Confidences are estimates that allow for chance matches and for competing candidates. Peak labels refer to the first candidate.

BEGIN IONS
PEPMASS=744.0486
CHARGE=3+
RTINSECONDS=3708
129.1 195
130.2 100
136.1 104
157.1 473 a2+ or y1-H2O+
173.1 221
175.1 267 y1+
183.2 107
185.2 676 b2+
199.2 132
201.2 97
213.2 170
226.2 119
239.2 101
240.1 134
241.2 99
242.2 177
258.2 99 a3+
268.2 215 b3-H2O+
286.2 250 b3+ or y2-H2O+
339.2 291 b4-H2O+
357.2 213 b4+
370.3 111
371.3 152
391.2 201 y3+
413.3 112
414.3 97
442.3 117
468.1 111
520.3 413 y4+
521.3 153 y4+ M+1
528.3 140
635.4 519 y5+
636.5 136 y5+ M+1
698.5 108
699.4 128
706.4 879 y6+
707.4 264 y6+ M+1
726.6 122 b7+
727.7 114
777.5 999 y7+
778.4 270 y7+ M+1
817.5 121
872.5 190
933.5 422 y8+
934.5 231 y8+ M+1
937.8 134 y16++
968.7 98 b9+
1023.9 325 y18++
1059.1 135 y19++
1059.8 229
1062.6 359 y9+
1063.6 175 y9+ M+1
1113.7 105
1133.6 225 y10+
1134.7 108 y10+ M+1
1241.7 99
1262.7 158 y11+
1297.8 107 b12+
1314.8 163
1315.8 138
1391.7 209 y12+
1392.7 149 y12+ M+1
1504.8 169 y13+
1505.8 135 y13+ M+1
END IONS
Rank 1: LATALQKLEEAEK[Formyl]AADESER, 0.90
Calculated monoisotopic mass: 2229.1125 Da
Matched intensity: 71%

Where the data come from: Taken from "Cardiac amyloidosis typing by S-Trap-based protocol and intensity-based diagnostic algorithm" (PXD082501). The analysed material came from Homo sapiens. The sample: material: endomyocardial biopsy, amyloid-rich microdissected area; clinical group: cardiac amyloidosis; extract: S-Trap tryptic digest. Digested with trypsin. Spectra from Orbitrap Fusion, fragmentation method HCD. Fragment masses are of low resolution, good to about 0.5 m/z.